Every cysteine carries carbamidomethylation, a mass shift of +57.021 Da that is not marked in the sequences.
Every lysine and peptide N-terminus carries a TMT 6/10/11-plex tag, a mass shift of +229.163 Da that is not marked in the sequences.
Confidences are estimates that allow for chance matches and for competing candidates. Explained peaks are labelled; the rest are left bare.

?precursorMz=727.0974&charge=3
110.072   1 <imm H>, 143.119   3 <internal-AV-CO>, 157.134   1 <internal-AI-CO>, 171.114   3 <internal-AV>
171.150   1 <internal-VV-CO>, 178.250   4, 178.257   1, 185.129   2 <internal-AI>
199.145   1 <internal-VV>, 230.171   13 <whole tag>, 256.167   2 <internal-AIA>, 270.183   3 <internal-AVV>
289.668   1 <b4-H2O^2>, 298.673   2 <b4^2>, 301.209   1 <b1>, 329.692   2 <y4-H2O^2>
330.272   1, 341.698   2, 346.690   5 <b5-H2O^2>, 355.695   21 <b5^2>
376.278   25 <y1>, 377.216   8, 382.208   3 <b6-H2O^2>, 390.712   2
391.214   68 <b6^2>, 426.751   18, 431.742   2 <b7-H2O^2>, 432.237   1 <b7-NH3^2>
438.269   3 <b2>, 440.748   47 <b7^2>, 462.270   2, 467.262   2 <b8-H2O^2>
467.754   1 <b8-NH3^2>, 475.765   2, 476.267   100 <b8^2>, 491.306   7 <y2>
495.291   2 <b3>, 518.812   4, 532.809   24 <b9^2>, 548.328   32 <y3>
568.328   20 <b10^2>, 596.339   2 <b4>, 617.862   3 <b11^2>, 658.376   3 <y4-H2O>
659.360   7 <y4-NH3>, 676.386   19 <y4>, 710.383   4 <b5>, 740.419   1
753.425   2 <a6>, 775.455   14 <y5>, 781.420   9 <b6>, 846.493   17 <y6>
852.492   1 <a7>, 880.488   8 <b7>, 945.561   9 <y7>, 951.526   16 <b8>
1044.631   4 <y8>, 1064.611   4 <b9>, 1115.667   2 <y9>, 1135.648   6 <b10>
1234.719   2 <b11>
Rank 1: AHGTNAVAIAVVAVQGDK
How sure: very high, 99%
Elemental formula: C90[13C]8H165N25[15N]2O28
Bonds covered: 17 of 17
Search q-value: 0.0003

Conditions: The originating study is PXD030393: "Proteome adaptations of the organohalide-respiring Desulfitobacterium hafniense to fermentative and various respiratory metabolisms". The sample was obtained from Desulfitobacterium hafniense DCB-2. Recorded for this sample: strain: DCB-2; material: cells; extract: OFF-Gel peptide fraction; fraction: 09. Peptides were generated by digestion with trypsin. Setup: Orbitrap Fusion Lumos, HCD.